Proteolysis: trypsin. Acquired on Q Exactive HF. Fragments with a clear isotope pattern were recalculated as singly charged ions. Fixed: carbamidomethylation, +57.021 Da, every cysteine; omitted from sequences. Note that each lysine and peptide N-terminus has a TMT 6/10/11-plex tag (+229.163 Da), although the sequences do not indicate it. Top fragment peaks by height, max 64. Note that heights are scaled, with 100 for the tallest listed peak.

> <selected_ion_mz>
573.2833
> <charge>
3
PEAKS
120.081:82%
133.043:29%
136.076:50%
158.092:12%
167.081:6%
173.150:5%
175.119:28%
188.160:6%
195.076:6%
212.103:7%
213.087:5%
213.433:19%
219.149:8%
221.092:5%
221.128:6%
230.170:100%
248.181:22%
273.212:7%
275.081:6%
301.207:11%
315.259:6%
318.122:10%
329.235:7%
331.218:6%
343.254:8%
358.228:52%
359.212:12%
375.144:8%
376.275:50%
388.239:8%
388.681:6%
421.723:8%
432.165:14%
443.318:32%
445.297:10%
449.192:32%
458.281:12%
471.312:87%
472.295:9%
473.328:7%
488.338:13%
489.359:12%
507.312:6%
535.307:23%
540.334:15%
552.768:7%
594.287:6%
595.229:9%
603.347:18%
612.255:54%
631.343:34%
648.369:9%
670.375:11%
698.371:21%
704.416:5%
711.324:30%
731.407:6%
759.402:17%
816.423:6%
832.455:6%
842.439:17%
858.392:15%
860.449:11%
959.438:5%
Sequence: AGLCQTFVYGGCR (99%)
Mods: only the fixed ones; Elemental formula: C71[13C]4H117N20[15N]O21S2; Mass error: +0.1 ppm; Matched intensity: 68%; Backbone bonds with an ion: 10 of 12; Order not fixed by the main ion series: G10-C12
Peak annotations: 230.170 (whole tag) | 471.312 (b3) | 120.081 (imm(F)) | 612.255 (y5) | 358.228 (b2) | 136.076 (imm(Y)) | 631.343 (b4) | 443.318 (a3) | 449.192 (y4) | 711.324 (y6) | 133.043 (imm(C(cam))) | 175.119 (y1) | 603.347 (a4) | 842.439 (b6-H2O) | 759.402 (b5) | 858.392 (y7) | 432.165 (y4-NH3) | 158.092 (y1-NH3) | 860.449 (b6) | 301.207 (b1) | 318.122 (y2-NH3) | 595.229 (y5-NH3) | 375.144 (y3-NH3) | 273.212 (a1) | 731.407 (a5) | 832.455 (a6) | 275.081 (int(GGC)) | 221.092 (int(YG)) | 959.438 (y8)